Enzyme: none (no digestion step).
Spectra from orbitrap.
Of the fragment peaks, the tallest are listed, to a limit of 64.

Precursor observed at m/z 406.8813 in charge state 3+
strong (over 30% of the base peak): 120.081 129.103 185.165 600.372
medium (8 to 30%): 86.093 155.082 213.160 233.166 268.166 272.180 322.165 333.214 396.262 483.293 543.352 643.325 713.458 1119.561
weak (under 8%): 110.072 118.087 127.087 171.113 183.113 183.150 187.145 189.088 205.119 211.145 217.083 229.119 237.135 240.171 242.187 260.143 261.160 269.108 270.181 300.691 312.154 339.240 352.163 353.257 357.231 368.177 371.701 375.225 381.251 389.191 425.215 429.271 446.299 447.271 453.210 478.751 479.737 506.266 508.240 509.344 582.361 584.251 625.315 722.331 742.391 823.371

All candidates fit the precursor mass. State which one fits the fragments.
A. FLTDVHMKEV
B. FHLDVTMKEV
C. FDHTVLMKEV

A fits best. Matching b and y ions: 9 for A, 3 for B and 3 for C.

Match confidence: 90%
Peak identities:
ion	m/z
y1	118.09
y3	375.23
y4	506.27
y5	643.33
y5 2+	322.17
y6	742.39
y6 2+	371.70
y8 2+	479.74
b2	261.16
y2-H2O	229.12
y5-H2O	625.32
a2	233.17
int. DVH	352.16
int. VHM	368.18
int. TDVH	453.21
immonium H	110.07
immonium F	120.08